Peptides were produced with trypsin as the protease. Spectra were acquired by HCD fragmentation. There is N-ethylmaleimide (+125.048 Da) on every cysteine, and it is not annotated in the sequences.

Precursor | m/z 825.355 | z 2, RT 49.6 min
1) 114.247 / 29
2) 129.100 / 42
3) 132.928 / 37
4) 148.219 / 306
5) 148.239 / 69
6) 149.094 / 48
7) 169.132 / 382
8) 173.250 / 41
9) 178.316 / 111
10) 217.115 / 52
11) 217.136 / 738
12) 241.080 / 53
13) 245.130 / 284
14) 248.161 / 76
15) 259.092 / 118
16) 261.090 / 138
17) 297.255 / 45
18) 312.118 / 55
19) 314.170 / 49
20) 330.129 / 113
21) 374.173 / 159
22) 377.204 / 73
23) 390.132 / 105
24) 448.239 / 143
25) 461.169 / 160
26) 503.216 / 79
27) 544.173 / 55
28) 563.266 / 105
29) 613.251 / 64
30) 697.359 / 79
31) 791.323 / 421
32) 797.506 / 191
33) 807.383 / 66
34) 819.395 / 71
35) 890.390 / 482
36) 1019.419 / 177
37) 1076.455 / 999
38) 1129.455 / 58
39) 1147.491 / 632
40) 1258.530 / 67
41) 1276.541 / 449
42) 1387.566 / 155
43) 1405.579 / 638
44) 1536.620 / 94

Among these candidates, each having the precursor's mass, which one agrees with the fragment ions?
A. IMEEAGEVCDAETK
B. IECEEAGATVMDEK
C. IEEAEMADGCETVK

Answer: A, IMEEAGEVCDAETK.

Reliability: confident, 99%
Interpreted peaks: 129.100 [y1-H2O], 217.136 [a2], 241.080 [int EE-H2O], 245.130 [b2], 248.161 [y2], 259.092 [int EE], 261.090 [int ME], 312.118 [int EEA-H2O], 330.129 [int EEA], 374.173 [b3], 377.204 [y3], 390.132 [int MEE], 448.239 [y4], 461.169 [int MEEA], 503.216 [b4], 544.173 [int CDAE], 563.266 [y5], 791.323 [y6], 890.390 [y7], 1076.455 [y9], 1147.491 [y10], 1258.530 [y11-H2O], 1276.541 [y11], 1387.566 [y12-H2O], 1405.579 [y12], 1536.620 [y13]